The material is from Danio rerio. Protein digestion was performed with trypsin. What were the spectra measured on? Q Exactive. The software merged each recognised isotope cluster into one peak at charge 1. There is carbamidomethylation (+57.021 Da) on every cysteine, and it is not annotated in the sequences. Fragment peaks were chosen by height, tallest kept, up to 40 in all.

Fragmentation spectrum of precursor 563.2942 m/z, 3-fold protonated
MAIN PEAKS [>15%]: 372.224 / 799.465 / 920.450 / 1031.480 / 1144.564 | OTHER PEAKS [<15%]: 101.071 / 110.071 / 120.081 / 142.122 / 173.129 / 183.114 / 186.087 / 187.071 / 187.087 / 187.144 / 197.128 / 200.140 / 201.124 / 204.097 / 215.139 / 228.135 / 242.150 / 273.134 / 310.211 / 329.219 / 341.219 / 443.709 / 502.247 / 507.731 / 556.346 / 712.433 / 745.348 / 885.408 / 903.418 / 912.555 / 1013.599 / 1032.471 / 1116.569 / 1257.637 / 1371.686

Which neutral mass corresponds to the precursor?
The neutral mass is 1686.861 Da, from (m/z − 1.00728) × 3.

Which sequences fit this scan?
NWHHGLSAQILNIQG
Match probability: 99%

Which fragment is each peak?
101.071 immonium Q | 110.071 immonium H | 173.129 internal LS-28 | 183.114 internal LS-18 | 186.087 y2-18 | 187.071 y2-17 | 200.140 internal LN-28 | 201.124 internal LS | 204.097 y2 | 228.135 internal LN | 242.150 internal QI | 273.134 a2 | 341.219 internal ILN | 507.731 b9-17^2 | 745.348 b6 | 885.408 b8-18 | 903.418 b8 | 1031.480 b9 | 1116.569 a10 | 1144.564 b10 | 1257.637 b11 | 1371.686 b12

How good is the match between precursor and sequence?
The mass error is +1.0 ppm, as the calculated m/z is 563.2936.

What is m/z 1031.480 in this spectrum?
It is b9 at m/z 1031.480: the first 9 residues (NWHHGLSAQ), charge 1+.